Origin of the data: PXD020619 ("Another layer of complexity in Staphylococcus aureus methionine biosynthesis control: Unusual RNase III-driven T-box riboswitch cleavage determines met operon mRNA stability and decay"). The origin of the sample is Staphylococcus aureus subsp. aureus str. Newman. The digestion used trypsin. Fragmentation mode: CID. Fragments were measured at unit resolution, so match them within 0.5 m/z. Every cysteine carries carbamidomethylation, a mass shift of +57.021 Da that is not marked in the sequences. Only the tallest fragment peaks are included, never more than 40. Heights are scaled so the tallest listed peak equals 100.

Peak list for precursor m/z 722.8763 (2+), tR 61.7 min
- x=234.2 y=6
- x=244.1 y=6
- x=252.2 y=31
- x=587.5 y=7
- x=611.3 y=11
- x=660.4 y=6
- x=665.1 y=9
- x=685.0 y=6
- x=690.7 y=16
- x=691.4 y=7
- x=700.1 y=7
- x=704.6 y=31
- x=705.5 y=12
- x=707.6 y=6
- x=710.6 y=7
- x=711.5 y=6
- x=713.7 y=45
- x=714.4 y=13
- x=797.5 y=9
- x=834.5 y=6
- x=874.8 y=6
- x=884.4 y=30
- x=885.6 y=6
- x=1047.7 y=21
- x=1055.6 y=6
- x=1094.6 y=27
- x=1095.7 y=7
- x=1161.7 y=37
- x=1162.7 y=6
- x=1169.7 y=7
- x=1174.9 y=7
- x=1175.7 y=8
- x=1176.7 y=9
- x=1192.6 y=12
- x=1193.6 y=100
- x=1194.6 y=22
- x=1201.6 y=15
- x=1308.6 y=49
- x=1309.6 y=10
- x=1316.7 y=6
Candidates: {"K[Label:13C(6)15N(2)]FNYSSVMEVPK[Label:13C(6)15N(2)]": 0.99}
Error: -1.5 ppm
Explained intensity: 69%
Bonds covered: 9 of 11
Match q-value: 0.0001
Observed mass: 1443.738 Da
Order not shown by the fragments: M8-E9, P11-K12
Annotated peaks:
- x=234.2 y=6 y2-H2O
- x=244.1 y=6 unassigned
- x=252.2 y=31 y2
- x=587.5 y=7 unassigned
- x=611.3 y=11 y5
- x=660.4 y=6 unassigned
- x=665.1 y=9 unassigned
- x=685.0 y=6 unassigned
- x=690.7 y=16 unassigned
- x=691.4 y=7 unassigned
- x=700.1 y=7 unassigned
- x=704.6 y=31 unassigned
- x=705.5 y=12 unassigned
- x=707.6 y=6 unassigned
- x=710.6 y=7 y6
- x=711.5 y=6 unassigned
- x=713.7 y=45 prec-H2O 2+
- x=714.4 y=13 unassigned
- x=797.5 y=9 y7
- x=834.5 y=6 b7
- x=874.8 y=6 unassigned
- x=884.4 y=30 y8
- x=885.6 y=6 unassigned
- x=1047.7 y=21 y9
- x=1055.6 y=6 unassigned
- x=1094.6 y=27 b9
- x=1095.7 y=7 b9 iso1
- x=1161.7 y=37 y10
- x=1162.7 y=6 y10 iso1
- x=1169.7 y=7 unassigned
- x=1174.9 y=7 unassigned
- x=1175.7 y=8 b10-H2O
- x=1176.7 y=9 b10-NH3
- x=1192.6 y=12 unassigned
- x=1193.6 y=100 b10
- x=1194.6 y=22 b10 iso1
- x=1201.6 y=15 unassigned
- x=1308.6 y=49 y11
- x=1309.6 y=10 y11 iso1
- x=1316.7 y=6 unassigned